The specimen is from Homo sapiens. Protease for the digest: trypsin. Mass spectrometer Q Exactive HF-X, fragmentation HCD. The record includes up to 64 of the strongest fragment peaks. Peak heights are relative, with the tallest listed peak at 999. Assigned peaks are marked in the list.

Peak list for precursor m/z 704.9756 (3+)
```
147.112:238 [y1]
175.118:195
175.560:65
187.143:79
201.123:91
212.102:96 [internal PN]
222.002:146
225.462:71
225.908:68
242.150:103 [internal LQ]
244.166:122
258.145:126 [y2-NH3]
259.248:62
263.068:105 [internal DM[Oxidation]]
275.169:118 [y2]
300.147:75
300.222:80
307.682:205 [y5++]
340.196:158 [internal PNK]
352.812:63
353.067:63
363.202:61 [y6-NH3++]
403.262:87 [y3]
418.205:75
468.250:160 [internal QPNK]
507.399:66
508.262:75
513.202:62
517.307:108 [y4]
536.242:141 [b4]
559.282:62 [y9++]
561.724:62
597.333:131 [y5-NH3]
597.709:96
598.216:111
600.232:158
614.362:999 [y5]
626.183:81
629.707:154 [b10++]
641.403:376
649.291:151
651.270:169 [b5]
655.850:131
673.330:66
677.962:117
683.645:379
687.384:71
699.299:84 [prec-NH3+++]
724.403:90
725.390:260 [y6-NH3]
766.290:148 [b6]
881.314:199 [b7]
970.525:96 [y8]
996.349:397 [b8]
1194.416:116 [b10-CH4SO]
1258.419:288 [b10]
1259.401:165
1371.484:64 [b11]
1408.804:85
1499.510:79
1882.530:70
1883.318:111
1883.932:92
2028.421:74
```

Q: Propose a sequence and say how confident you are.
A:
1. RSYEDDDDM[Oxidation]DLQPNKQK, high

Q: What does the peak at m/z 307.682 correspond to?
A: m/z 307.682, ion y5++, the last 5 residues (PNKQK), charge 2+.

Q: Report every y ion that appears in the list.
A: y1, y2, y3, y4, y5, y8 and y9.